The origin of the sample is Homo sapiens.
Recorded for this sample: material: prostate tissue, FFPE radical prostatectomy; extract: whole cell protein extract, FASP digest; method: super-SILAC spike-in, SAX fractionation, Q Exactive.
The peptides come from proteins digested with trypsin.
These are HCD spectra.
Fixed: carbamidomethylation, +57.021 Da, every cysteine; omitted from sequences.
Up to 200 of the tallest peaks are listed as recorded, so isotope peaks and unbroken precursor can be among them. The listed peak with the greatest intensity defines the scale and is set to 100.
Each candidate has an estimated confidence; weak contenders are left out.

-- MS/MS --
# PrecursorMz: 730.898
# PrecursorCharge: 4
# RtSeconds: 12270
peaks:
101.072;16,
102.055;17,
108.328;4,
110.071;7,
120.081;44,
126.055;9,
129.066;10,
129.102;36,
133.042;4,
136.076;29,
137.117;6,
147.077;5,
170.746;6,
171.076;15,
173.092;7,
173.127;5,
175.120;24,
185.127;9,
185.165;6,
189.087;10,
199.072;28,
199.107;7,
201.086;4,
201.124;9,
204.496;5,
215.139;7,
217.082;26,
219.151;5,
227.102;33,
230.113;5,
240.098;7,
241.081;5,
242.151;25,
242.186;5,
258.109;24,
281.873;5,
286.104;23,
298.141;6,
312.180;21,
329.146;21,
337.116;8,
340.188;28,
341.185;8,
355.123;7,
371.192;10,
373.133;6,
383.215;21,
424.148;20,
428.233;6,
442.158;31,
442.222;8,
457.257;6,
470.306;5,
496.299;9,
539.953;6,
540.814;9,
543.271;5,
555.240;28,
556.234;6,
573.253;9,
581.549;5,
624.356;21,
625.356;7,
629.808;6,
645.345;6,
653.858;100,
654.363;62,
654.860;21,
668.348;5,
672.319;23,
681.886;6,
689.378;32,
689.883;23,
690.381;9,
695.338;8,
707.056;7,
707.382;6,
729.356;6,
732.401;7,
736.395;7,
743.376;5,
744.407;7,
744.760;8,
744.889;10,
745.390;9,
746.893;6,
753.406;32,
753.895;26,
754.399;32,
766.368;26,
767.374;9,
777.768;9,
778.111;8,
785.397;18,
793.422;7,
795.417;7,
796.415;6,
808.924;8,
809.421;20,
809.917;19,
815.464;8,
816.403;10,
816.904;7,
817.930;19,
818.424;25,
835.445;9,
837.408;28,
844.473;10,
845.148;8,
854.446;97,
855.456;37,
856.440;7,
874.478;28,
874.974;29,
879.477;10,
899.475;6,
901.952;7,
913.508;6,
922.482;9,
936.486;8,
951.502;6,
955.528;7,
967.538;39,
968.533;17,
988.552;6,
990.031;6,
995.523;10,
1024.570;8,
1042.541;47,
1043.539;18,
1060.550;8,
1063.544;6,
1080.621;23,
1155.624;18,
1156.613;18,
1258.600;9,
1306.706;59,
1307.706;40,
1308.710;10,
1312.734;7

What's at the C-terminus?
Arginine (R)

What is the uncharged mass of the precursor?
The m/z less the proton mass (1.00728), all multiplied by 4, is 2919.563 Da.

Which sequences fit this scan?
* ESSSSLVLKEILQEAPELITEQLAHR	firm

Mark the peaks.
m/z 101.072: immonium Q
m/z 102.055: a1
m/z 110.071: immonium H
m/z 173.092: int EA-CO
m/z 173.127: int SL-CO
m/z 175.120: y1
m/z 185.127: int LA
m/z 189.087: a2
m/z 199.072: b2-H2O
m/z 199.107: int PE-CO
m/z 201.086: int EA
m/z 201.124: int SL
m/z 215.139: int IT
m/z 217.082: b2
m/z 227.102: int PE
m/z 230.113: int QE-CO
m/z 240.098: int QE-H2O
m/z 242.151: int LQ
m/z 242.186: int LK
m/z 258.109: int QE
m/z 286.104: b3-H2O
m/z 298.141: int EAP
m/z 312.180: y2
m/z 329.146: int QEA
m/z 340.188: int PEL
m/z 371.192: int LQE
m/z 373.133: b4-H2O
m/z 383.215: y3
m/z 457.257: b9-H2O^2
m/z 496.299: y4
m/z 540.814: y9^2
m/z 573.253: b6-H2O
m/z 624.356: y5
m/z 625.356: y5 13C
m/z 645.345: y11-NH3^2
m/z 653.858: y11^2
m/z 654.363: y11^2 13C
m/z 654.860: y11^2 13C2
m/z 672.319: b7-H2O
m/z 689.378: y12^2
m/z 689.883: y12^2 13C
m/z 690.381: y12^2 13C2
m/z 744.407: y19^3
m/z 744.889: y13-H2O^2
m/z 745.390: y13-H2O^2 13C
m/z 753.406: y6
m/z 753.895: y13^2
m/z 754.399: y13^2 13C
m/z 785.397: b8-H2O
m/z 808.924: y14-H2O^2
m/z 809.421: y14-NH3^2
m/z 809.917: y14-NH3^2 13C
m/z 817.930: y14^2
m/z 818.424: y14^2 13C
m/z 837.408: y7-NH3
m/z 854.446: y7
m/z 855.456: y7 13C
m/z 874.478: y15^2
m/z 874.974: y15^2 13C
m/z 913.508: b9-H2O
m/z 922.482: y16-NH3^2
m/z 967.538: y8
m/z 995.523: y17^2
m/z 1042.541: b10-H2O
m/z 1043.539: b10-H2O 13C
m/z 1060.550: b10
m/z 1080.621: y9
m/z 1155.624: b11-H2O
m/z 1156.613: b11-NH3
m/z 1306.706: y11
m/z 1307.706: y11 13C
m/z 1308.710: y11 13C2

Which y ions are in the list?
y1, y2, y3, y4, y5, y6, y7, y8, y9, y11, y12, y13, y14, y15, y17 and y19.

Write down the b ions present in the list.
b2 and b10.